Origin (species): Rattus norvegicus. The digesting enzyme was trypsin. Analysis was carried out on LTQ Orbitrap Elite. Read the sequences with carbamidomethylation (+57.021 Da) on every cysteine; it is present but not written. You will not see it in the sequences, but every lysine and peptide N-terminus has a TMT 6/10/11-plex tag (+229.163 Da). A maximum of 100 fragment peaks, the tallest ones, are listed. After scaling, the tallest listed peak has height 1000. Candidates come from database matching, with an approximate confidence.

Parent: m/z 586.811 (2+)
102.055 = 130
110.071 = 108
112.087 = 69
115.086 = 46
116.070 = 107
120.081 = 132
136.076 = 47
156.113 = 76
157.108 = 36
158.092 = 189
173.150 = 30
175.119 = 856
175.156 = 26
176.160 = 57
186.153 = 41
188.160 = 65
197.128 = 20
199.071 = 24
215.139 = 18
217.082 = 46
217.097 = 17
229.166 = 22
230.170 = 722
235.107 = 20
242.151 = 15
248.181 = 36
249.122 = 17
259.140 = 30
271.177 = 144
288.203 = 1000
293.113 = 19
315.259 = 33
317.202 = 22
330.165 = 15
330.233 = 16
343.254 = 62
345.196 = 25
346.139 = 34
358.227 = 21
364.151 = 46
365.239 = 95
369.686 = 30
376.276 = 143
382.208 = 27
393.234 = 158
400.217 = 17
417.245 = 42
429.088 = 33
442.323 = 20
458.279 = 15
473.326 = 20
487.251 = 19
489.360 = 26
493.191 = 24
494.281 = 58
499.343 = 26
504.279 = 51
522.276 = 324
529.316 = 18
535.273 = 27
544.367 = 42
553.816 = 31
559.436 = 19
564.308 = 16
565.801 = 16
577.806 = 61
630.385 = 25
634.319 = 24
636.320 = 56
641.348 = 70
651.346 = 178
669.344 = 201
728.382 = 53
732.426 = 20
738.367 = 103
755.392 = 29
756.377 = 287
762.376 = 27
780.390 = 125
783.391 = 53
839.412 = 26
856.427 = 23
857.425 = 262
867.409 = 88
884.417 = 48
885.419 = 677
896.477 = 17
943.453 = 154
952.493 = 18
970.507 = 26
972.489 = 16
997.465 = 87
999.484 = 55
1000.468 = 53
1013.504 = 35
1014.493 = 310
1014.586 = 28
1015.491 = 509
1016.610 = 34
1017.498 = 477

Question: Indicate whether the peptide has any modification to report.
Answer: No, none.

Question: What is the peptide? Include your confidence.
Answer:
#1 YEFSEIR - 0.99

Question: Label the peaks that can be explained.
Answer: 175.119: y(1), 288.203: y(2), 417.245: y(3), 504.279: y(4), 651.346: y(5), 780.390: y(6), 393.234: b(1), 522.276: b(2), 669.344: b(3), 756.377: b(4), 885.419: b(5), 157.108: y(1)-H2O, 158.092: y(1)-NH3, 271.177: y(2)-NH3, 400.217: y(3)-NH3, 487.251: y(4)-NH3, 634.319: y(5)-NH3, 762.376: y(6)-H2O, 738.367: b(4)-H2O, 867.409: b(5)-H2O, 365.239: a(1), 494.281: a(2), 641.348: a(3), 728.382: a(4), 857.425: a(5), 577.806: precursor-H2O++, 199.071: int SE-H2O, 217.082: int SE, 217.097: int FS-H2O, 235.107: int FS, 330.165: int SEI, 346.139: int EFS-H2O, 364.151: int EFS, 493.191: int EFSE, 102.055: imm(E), 112.087: imm(R-NH3), 120.081: imm(F), 136.076: imm(Y), 230.170: intact tag